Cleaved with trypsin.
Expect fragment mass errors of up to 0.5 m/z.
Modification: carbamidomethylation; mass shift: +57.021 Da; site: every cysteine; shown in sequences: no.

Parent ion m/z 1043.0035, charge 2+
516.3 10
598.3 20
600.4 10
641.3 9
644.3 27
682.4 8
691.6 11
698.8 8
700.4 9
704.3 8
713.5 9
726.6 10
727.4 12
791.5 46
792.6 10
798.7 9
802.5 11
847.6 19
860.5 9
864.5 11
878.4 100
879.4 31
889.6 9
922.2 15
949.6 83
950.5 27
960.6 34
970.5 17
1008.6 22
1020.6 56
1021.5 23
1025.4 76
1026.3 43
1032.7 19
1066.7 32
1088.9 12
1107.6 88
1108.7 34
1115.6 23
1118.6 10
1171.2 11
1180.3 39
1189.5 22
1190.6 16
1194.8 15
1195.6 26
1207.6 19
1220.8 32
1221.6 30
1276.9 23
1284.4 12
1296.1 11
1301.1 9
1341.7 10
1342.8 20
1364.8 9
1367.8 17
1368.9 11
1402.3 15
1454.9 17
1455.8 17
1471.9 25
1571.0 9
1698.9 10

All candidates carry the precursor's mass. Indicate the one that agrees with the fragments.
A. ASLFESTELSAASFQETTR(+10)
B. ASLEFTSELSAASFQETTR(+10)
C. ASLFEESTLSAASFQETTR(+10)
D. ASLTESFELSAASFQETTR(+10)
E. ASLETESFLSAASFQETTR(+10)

Candidate E.

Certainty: secure, 99%
Marked peaks: {"516.3": "y4+", "644.3": "y5+", "700.4": "b7-H2O+", "791.5": "y6+", "847.6": "b8-H2O+", "860.5": "y7-H2O+", "878.4": "y7+", "879.4": "y7+ isotope", "949.6": "y8+", "950.5": "y8+ isotope", "960.6": "b9-H2O+", "1020.6": "y9+", "1021.5": "y9+ isotope", "1107.6": "y10+", "1108.7": "y10+ isotope", "1118.6": "b11-H2O+", "1189.5": "b12-H2O+", "1190.6": "b12-H2O+ isotope", "1207.6": "b12+", "1220.8": "y11+", "1221.6": "y11+ isotope", "1367.8": "y12+", "1368.9": "y12+ isotope", "1454.9": "y13+", "1455.8": "y13+ isotope", "1698.9": "b16+"}